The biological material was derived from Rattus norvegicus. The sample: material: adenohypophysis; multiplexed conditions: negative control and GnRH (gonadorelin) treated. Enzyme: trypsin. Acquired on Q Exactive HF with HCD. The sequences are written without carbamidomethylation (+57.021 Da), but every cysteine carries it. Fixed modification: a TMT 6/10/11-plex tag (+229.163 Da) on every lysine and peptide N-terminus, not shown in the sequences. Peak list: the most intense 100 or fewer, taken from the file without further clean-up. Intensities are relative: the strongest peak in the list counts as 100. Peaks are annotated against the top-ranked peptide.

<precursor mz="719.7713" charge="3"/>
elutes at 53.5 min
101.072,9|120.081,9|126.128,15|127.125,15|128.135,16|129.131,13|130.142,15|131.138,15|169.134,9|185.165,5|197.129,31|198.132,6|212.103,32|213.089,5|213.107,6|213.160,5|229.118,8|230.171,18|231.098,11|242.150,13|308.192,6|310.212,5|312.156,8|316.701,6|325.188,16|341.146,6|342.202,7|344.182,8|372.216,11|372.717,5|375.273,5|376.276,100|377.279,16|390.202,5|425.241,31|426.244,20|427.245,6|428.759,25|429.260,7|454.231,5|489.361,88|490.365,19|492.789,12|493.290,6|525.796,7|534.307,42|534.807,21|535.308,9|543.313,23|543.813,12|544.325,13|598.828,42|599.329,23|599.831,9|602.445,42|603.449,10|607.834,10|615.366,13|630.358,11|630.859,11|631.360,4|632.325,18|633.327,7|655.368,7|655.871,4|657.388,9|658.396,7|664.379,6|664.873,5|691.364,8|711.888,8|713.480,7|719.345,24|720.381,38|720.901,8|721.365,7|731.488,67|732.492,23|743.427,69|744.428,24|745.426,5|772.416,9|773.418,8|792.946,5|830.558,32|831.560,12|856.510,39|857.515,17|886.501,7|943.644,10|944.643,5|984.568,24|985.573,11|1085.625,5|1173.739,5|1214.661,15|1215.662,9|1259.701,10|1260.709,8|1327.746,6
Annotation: 376.276 [y1], 489.361 [y2], 602.445 [y3], 731.488 [y4], 830.558 [y5], 943.644 [y6], 1173.739 [y8], 544.325 [b3], 615.366 [b4], 743.427 [b5], 856.510 [b6], 984.568 [b7], 1085.625 [b8], 1214.661 [b9], 1327.746 [b10], 713.480 [y4-H2O], 185.165 [internal LV-CO], 213.089 [internal TE-H2O], 213.160 [internal LV], 229.118 [internal VE], 231.098 [internal TE], 242.150 [internal QL], 342.202 [internal ELV], 344.182 [internal TEL], 101.072 [imm Q], 230.171 [tag ion], 126.128 [tag reporter], 127.125 [tag reporter], 128.135 [tag reporter], 129.131 [tag reporter], 130.142 [tag reporter], 131.138 [tag reporter], 377.279 [y1 13C], 490.365 [y2 13C], 603.449 [y3 13C], 732.492 [y4 13C], 744.428 [b5 13C], 745.426 [b5 13C2], 831.560 [y5 13C], 857.515 [b6 13C], 944.643 [y6 13C], 985.573 [b7 13C], 1215.662 [b9 13C]
Best match: ISNAQLQTELVEILK
Est. probability: 0.99
Modifications: only the fixed ones | Formula: C91[13C]8H171N21[15N]2O29 | Calculated monoisotopic mass: 2156.2822 Da | Error: +4.6 ppm | Matched intensity: 55% | Cleavages seen: 12 of 14 | Source protein: Cullin-5 (Cul5, Q9JJ31) | Protein's organism: Rattus norvegicus | Neutral mass: 2156.292 Da